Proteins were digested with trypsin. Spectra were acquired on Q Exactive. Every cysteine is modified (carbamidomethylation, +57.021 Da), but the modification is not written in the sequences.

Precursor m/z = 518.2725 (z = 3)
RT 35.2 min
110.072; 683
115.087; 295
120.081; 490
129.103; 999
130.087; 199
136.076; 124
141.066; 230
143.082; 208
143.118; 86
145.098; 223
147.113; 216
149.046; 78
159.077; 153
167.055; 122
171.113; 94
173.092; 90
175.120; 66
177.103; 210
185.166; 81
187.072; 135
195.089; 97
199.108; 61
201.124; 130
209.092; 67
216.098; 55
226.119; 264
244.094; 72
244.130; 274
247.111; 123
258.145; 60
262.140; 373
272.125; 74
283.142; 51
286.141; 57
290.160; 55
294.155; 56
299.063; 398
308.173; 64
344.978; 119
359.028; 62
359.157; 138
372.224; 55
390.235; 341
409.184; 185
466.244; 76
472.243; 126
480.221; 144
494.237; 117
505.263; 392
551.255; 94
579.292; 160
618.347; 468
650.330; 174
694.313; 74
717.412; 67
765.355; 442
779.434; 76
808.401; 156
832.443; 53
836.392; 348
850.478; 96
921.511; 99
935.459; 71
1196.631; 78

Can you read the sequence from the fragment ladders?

With m/z 518.2725 and charge 3+, the precursor has a neutral mass of 1551.796 Da.

y ladder, read from the C-terminal end, beginning with water plus a proton (19.018):
y1 147.113: +128.095 = K
y2 262.140: +115.027 = D
y3 390.235: +128.095 = K
y4 505.263: +115.028 = D
y5 618.347: +113.084 = L/I
y6 717.412: +99.065 = V
y? 1196.631: +479.219 = a stretch that the mass alone does not identify
From the last y ion up to MH+: 356.17 = a stretch that the mass alone does not identify

b series, N-terminal residue first, counted from a proton (1.007):
b? 187.072: +186.065 = a mass that would fit W, or A + D, or E + G
b? 244.094: +57.022 = G
b? 494.237: +250.143 = a mass that would fit H + L/I
b? 551.255: +57.018 = G
b? 650.330: +99.075 = V
b? 765.355: +115.025 = D
b? 836.392: +71.037 = A
b? 935.459: +99.067 = V

Joining the ladders at b 244.094 and y 1196.631: 113.09 = L/I
Joining the ladders at b 494.237 and y 1196.631: 137.06 = H

Together the steps give [186.065]GLHGVDAVLDKDK, with each open stretch written as its mass. Any L could be I.

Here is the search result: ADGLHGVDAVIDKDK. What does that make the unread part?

AD accounts for the 186.065 gap (calc. 186.064).
Its calculated mass is 1551.789 Da, and the precursor gives 1551.796.

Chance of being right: 0.99
Peak labels: H immonium = 110.072 | y1-H2O = 129.103 | y1-NH3 = 130.087 | int(GL-CO) = 143.118 | y1 = 147.113 | a2 = 159.077 | int(GL) = 171.113 | b2 = 187.072 | int(HG) = 195.089 | a3 = 216.098 | b3 = 244.094 | y2-H2O = 244.130 | y2 = 262.140 | int(GVD) = 272.125 | int(DGL) = 286.141 | int(HGV) = 294.155 | int(GLH) = 308.173 | int(DKD) = 359.157 | y3-H2O = 372.224 | y3 = 390.235 | int(HGVD) = 409.184 | a5 = 466.244 | int(IDKD) = 472.243 | b5 = 494.237 | y4 = 505.263 | b6 = 551.255 | y5 = 618.347 | b7 = 650.330 | y6 = 717.412 | b8 = 765.355 | a9 = 808.401 | b9 = 836.392 | b10 = 935.459 | y11 = 1196.631